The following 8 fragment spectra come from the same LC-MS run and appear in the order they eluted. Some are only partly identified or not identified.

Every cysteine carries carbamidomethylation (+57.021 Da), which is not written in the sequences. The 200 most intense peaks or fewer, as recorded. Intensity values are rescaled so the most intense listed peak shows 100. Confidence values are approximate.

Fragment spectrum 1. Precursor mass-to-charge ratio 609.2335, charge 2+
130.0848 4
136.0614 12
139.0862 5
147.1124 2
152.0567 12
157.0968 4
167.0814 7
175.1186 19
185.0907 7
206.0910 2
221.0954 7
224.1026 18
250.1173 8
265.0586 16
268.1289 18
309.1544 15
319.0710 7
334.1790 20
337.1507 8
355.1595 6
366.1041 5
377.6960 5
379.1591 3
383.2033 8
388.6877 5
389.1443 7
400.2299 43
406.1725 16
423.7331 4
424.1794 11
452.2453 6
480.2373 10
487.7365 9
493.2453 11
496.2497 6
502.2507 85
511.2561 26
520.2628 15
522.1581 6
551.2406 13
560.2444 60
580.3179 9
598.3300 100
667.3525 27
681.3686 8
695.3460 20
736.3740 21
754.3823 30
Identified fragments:
  175.1186 y1
  400.2299 y3
  598.3300 y5
  265.0586 b2
  366.1041 b3
  383.2033 y3-17
  580.3179 y5-18
  667.3525 y6-98
  334.1790 y6-98^2
  754.3823 y7-98
  377.6960 y7-98^2
  167.0814 b2-98
  268.1289 b3-98
  355.1595 b4-98
  522.1581 b5-98
  560.2444 precursor-98^2
Ranking: {"S(ph)PTSS(ph)PTPQR": "strong, 95%"}
Bonds covered: 5 of 9 | Taxon: Homo sapiens

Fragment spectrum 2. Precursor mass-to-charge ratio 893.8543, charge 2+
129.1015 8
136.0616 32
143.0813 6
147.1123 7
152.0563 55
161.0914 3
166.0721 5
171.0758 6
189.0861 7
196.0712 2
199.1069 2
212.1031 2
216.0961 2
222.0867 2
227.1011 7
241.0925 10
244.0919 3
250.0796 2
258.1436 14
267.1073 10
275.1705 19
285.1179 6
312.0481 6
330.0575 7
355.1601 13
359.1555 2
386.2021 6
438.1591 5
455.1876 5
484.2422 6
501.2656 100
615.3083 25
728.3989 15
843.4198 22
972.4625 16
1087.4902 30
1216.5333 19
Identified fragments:
  147.1123 y1
  275.1705 y2
  501.2656 y4
  615.3083 y5
  728.3989 y6
  843.4198 y7
  972.4625 y8
  1087.4902 y9
  1216.5333 y10
  189.0861 b2
  129.1015 y1-18
  258.1436 y2-17
  386.2021 y3-18
  484.2422 y4-17
  171.0758 b2-18
  359.1555 b4-98
  161.0914 a2
  199.1069 int PE-28
  212.1031 int NP
  216.0961 int TN
  227.1011 int PE
  244.0919 int NE
  355.1601 int PEQ
Ranking: {"TSS(ph)TNEDEDLNPEQK": "weak, 60%", "TSST(ph)NEDEDLNPEQK": "very weak, 20%", "TS(ph)STNEDEDLNPEQK": "very weak, 15%"}
Taxon: Homo sapiens

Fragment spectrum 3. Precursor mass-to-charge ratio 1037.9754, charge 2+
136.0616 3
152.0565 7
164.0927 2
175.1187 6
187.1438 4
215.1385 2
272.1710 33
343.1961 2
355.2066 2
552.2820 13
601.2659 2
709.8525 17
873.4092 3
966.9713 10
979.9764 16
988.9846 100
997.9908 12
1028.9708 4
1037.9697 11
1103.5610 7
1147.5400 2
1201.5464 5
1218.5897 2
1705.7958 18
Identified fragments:
  175.1187 y1
  272.1710 y2
  601.2659 y9^2
  215.1385 b2
  343.1961 b3
  355.2066 y3-98
  1103.5610 y9-98
  552.2820 y9-98^2
  1218.5897 y10-98
  709.8525 y12-98^2
  1705.7958 b15-98
  187.1438 a2
  988.9846 precursor-98^2
  1028.9708 precursor-18^2
  1037.9697 precursor^2
Ranking: {"TLQTDSIDSFETQRT(ph)PR": "strong, 90%", "TLQTDSIDS(ph)FETQRTPR": "very weak, 5%"}
Bonds covered: 5 of 16 | Taxon: Homo sapiens

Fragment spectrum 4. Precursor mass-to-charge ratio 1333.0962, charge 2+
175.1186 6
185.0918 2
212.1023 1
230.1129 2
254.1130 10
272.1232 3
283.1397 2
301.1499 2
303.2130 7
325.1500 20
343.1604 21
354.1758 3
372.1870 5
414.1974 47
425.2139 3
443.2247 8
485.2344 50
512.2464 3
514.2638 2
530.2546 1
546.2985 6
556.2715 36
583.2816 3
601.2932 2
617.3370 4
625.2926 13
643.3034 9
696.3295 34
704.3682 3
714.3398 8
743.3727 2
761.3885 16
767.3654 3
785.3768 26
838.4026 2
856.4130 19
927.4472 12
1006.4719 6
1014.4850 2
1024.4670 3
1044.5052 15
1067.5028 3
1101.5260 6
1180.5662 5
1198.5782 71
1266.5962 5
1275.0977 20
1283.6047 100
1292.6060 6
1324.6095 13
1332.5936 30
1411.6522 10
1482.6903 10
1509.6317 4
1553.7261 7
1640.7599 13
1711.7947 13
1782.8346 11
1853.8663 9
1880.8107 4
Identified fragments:
  175.1186 y1
  303.2130 y2
  546.2985 y5
  617.3370 y6
  704.3682 y7
  761.3885 y8
  1044.5052 y11
  1101.5260 y12
  1198.5782 y13
  1509.6317 y16
  1880.8107 y21
  185.0918 b2
  272.1232 b3
  343.1604 b4
  414.1974 b5
  485.2344 b6
  556.2715 b7
  643.3034 b8
  714.3398 b9
  785.3768 b10
  856.4130 b11
  927.4472 b12
  1014.4850 b13
  743.3727 y8-18
  1180.5662 y13-18
  1324.6095 y15-98
  1411.6522 y16-98
  1482.6903 y17-98
  1553.7261 y18-98
  1640.7599 y19-98
  1711.7947 y20-98
  1782.8346 y21-98
  1853.8663 y22-98
  1006.4719 y24-98^2
  254.1130 b3-18
  325.1500 b4-18
  625.2926 b8-18
  696.3295 b9-18
  767.3654 b10-18
  838.4026 b11-18
  1067.5028 b14-18
  212.1023 int GPG
  230.1129 int ASA
  301.1499 int ASAA
  372.1870 int GGEK
Ranking: {"(ac)-AASAAAASAAAASAASGS(ph)PGPGEGSAGGEKR": "very strong, 98%"}
Bonds covered: 22 of 30 | Taxon: Homo sapiens

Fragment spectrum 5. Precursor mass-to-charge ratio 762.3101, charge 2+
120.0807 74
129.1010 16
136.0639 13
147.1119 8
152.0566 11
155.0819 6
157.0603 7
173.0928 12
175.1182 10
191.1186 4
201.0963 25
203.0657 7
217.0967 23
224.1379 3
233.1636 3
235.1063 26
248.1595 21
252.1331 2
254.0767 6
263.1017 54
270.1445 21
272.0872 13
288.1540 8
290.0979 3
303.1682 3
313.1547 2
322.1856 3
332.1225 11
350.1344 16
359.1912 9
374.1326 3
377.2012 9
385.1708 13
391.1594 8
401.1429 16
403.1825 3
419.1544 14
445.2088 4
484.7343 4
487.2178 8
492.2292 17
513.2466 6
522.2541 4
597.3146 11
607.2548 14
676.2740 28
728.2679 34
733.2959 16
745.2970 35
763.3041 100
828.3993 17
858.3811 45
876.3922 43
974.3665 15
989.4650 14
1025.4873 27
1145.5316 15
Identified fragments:
  147.1119 y1
  248.1595 y2
  377.2012 y3
  492.2292 y4
  607.2548 y5
  974.3665 y8
  263.1017 b2
  350.1344 b3
  129.1010 y1-18
  359.1912 y3-18
  676.2740 y6-98
  876.3922 y8-98
  332.1225 b3-18
  419.1544 b4-18
  235.1063 a2
  203.0657 int DS
  270.1445 int SSL-18
  272.0872 int DSS-18
  288.1540 int SSL
  290.0979 int DSS
  403.1825 int DSSL
  120.0807 F immonium
Ranking: {"FDSSLLSS(ph)DDETK": "moderate, 75%", "FDSSLLS(ph)SDDETK": "very weak, 20%"}
Taxon: Homo sapiens

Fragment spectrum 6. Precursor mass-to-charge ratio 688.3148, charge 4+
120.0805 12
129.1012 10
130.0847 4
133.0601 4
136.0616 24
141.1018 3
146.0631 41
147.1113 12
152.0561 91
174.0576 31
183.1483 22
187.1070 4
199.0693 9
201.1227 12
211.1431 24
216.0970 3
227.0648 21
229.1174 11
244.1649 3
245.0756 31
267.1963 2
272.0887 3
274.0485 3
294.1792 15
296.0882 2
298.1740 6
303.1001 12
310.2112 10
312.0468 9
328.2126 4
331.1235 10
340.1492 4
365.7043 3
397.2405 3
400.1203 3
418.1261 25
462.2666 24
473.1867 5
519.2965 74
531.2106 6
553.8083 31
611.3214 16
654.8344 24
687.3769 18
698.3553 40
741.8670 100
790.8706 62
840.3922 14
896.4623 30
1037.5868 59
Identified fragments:
  147.1113 y1
  294.1792 y2
  462.2666 y4
  1037.5868 y9
  519.2965 y9^2
  840.3922 y15^2
  174.0576 b1
  303.1001 b2
  418.1261 b3
  531.2106 b4
  129.1012 y1-18
  130.0847 y1-17
  553.8083 y10-98^2
  611.3214 y11-98^2
  654.8344 y12-98^2
  698.3553 y13-98^2
  741.8670 y14-98^2
  896.4623 y17-98^2
  400.1203 b3-18
  146.0631 a1
  183.1483 int PL-28
  187.1070 int VS
  201.1227 int DL-28
  211.1431 int PL
  216.0970 int QS
  227.0648 int ED-18
  229.1174 int DL
  245.0756 int ED
  298.1740 int SPL
  310.2112 int PLV
  331.1235 int DQS
  397.2405 int SPLV
  473.1867 int EDLD
  120.0805 F immonium
Ranking: {"(ac)-MEDLDQSPLVSSSDS(ph)PPRPQPAFK": "very strong, 99%"}
Bonds covered: 9 of 23 | Taxon: Homo sapiens

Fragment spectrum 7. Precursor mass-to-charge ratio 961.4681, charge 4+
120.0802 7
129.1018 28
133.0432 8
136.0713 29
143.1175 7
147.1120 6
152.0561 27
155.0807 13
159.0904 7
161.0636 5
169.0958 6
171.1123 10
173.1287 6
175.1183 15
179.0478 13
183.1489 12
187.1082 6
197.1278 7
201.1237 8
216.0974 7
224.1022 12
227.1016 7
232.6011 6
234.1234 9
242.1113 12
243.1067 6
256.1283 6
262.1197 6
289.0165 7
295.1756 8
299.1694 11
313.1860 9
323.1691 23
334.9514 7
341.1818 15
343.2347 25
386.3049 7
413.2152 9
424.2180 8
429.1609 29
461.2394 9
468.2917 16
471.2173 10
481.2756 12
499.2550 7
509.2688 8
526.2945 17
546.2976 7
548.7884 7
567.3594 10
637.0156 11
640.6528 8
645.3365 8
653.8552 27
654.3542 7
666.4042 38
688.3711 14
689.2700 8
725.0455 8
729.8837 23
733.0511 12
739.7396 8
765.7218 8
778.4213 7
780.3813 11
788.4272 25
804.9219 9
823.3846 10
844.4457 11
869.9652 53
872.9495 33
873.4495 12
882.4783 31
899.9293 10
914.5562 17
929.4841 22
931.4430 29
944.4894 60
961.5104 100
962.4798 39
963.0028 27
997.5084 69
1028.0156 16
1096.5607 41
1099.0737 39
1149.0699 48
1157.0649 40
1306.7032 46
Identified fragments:
  175.1183 y1
  666.4042 y5
  882.4783 y7
  997.5084 y8
  499.2550 y8^2
  1096.5607 y9
  548.7884 y9^2
  1306.7032 y11
  653.8552 y11^2
  823.3846 y14^2
  171.1123 b2
  299.1694 b3
  413.2152 b4
  526.2945 b5
  645.3365 y11-17^2
  688.3711 y12-98^2
  1028.0156 y19-18^2
  1149.0699 y22-17^2
  509.2688 b5-17
  143.1175 a2
  216.0974 int GGT
  224.1022 int PGS-18
  242.1113 int PGS
  256.1283 int TPG
  341.1818 int PGSV
  429.1609 int DPES
  461.2394 int PYVT
  471.2173 int QNID
  689.2700 int PESDPY
  654.3542 y11^2 isotope
Ranking: {"GIQNIDPESDPYVTPGSVLGGTATS(ph)PIVDTDHQLLR": "weak, 45%", "GIQNIDPESDPYVT(ph)PGSVLGGTATSPIVDTDHQLLR": "very weak, 20%", "GIQNIDPESDPY(ph)VTPGSVLGGTATSPIVDTDHQLLR": "very weak, 10%", "GIQNIDPESDPYVTPGS(ph)VLGGTATSPIVDTDHQLLR": "very weak, 5%"}

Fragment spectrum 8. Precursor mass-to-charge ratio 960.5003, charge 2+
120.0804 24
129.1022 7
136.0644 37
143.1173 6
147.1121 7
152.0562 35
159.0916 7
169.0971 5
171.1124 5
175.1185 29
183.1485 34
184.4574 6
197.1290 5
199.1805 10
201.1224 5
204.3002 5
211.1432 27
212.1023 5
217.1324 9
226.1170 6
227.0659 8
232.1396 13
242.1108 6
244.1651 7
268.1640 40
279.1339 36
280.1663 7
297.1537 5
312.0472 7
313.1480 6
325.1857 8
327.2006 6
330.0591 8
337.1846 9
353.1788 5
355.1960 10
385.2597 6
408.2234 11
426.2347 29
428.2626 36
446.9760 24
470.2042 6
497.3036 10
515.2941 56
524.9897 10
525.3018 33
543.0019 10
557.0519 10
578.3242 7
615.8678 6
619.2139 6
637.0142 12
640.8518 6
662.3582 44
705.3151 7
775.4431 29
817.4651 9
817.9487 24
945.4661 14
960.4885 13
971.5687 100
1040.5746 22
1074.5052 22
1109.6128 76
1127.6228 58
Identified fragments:
  175.1185 y1
  232.1396 y2
  428.2626 y4
  515.2941 y5
  662.3582 y6
  775.4431 y7
  971.5687 y9
  171.1124 b2
  268.1640 b3
  525.3018 b6
  1040.5746 y10-98
  1127.6228 y11-98
  578.3242 b7-18
  143.1173 a2
  497.3036 a6
  183.1485 int LP-28
  197.1290 int PV
  211.1432 int LP
  355.1960 int PLGS
  426.2347 int PLGSA
  120.0804 F immonium
Ranking: {"GLPLGSAVSS(ph)PVLFSPVGR": "strong, 95%"}
Bonds covered: 10 of 18 | Taxon: Homo sapiens

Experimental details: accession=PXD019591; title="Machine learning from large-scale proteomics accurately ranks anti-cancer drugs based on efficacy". The material is from Homo sapiens. Sample conditions: material: cancer cell line. The proteins underwent trypsin digestion. The mass spectrometer used for acquisition was Q Exactive Plus.